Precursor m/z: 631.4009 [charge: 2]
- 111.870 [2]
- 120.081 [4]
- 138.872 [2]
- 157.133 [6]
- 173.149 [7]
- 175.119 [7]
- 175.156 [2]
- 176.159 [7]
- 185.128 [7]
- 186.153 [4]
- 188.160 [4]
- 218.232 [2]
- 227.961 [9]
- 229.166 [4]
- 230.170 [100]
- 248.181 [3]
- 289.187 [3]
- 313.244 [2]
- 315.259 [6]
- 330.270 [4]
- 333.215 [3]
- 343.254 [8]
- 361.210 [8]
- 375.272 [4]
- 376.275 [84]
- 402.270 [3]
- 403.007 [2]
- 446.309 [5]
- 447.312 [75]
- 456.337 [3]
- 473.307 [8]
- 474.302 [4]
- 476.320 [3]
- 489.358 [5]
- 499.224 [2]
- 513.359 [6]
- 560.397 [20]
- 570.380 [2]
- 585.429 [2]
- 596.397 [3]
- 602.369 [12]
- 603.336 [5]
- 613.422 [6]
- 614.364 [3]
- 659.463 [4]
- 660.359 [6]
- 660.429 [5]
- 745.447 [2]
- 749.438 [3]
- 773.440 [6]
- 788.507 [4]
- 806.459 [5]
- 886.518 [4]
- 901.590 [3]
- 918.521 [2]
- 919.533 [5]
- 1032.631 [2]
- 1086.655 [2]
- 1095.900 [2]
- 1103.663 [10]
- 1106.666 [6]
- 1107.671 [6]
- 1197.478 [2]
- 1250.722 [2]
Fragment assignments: 376.28 y1 +K[TMT6plex] | 489.36 y2 +L | 659.46 y4 +GI | 788.51 y5 +E | 901.59 y6 +I | 361.21 b1 +[TMT6plex]-M | 603.34 b3 +IE | 660.36 b4 +G | 773.44 b5 +I | 886.52 b6 +L | 333.22 a1 | 745.45 a5 | 230.17 intact tag
Putative peptide: [TMT6plex]-MIEGILK[TMT6plex]
Confidence: high, 98%
Molecular formula: C52[13C]8H106N10[15N]2O14S
Monoisotopic mass: 1260.7881 Da
Mass error: -0.7 ppm
Intensity explained: 43%
Protein match: Elongin-B (EloB, O44226)
Organism: Drosophila melanogaster
Residues the ladder does not order: none

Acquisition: Sample from Drosophila melanogaster. Sample details: material: embryos; time: 18-24 h after egg laying; extract: anti-HA immunoprecipitation; mixed conditions: BRWD3-HA IP and Oregon-R control IP, 3 replicates each. The proteins underwent trypsin digestion. Acquisition details: instrument Orbitrap Fusion, fragmentation HCD.